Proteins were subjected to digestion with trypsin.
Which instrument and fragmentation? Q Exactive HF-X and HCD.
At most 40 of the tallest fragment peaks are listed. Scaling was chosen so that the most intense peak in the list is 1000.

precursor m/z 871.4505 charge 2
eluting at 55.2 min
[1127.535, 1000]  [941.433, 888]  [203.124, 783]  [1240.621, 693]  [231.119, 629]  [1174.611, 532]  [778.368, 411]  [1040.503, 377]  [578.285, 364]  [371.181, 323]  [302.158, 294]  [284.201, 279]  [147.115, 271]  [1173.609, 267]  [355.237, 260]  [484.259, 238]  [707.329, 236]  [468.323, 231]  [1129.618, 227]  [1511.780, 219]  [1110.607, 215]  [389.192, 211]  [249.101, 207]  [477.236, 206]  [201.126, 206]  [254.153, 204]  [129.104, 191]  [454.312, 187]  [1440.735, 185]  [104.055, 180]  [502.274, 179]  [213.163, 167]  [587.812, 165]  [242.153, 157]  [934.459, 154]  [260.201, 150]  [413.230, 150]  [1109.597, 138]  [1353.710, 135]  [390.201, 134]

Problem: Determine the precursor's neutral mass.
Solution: Using (m/z − 1.00728) × 2, the mass is 1740.886 Da.

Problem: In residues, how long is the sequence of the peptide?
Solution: Peptide length = 16 residues.

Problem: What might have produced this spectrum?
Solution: MVASLLSVYAETSNEK
Posterior probability: 99%

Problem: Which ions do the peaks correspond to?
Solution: 147.115 [y1], 390.201 [y3], 477.236 [y4], 578.285 [y5], 707.329 [y6], 778.368 [y7], 941.433 [y8], 1040.503 [y9], 1127.535 [y10], 1240.621 [y11], 1353.710 [y12], 1440.735 [y13], 1511.780 [y14], 231.119 [b2], 302.158 [b3], 389.192 [b4], 502.274 [b5], 129.104 [y1-H2O], 371.181 [b4-H2O], 203.124 [a2], 201.126 [internal SL], 104.055 [immonium M]

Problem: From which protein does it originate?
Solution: Oxidoreductase (Putative)( EC:1.-) (C122C_1117, A0ABM9V021, Leuconostoc gasicomitatum), residues 11 to 26.

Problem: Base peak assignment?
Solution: At m/z 1127.535 the ion is y10, which denotes the last 10 residues (SVYAETSNEK), charge 1+.